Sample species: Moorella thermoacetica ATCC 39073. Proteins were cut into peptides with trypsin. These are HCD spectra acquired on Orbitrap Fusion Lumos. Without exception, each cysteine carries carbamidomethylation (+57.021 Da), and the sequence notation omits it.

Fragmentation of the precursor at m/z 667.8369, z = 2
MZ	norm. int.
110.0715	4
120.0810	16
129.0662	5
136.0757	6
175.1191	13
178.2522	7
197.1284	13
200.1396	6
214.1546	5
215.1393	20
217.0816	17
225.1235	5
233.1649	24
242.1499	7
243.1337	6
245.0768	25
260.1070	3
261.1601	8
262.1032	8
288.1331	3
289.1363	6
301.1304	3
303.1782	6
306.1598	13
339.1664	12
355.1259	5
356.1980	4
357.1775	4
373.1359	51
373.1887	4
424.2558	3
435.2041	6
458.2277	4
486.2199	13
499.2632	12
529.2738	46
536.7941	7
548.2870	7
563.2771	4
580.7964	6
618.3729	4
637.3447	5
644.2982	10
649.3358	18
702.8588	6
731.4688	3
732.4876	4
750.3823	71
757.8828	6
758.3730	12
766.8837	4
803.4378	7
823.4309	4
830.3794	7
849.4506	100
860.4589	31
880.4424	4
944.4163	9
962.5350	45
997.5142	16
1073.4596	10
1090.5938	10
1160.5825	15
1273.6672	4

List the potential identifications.
DEQIVTTLEMR - 99%

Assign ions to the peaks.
{"y1": 175.1191, "y2": 306.1598, "y3": 435.2041, "y4": 548.2870, "y5": 649.3358, "y6": 750.3823, "y7": 849.4506, "y8": 962.5350, "y9": 1090.5938, "b2": 245.0768, "b3": 373.1359, "b4": 486.2199, "y2-NH3": 289.1363, "y9-H2O++": 536.7941, "b3-H2O": 355.1259, "a2": 217.0816, "a4": 458.2277, "internal-TL-H2O": 197.1284, "internal-QI-CO": 214.1546, "internal-TL": 215.1393, "internal-QI": 242.1499}
Probable co-eluting peptide: EINIQMIYHGGGATLQTR (3+, m/z 668.01): b2 243.1337, b3 357.1775, y8 803.4378, y9 860.4589, y10 997.5142, y11 1160.5825, y12 1273.6672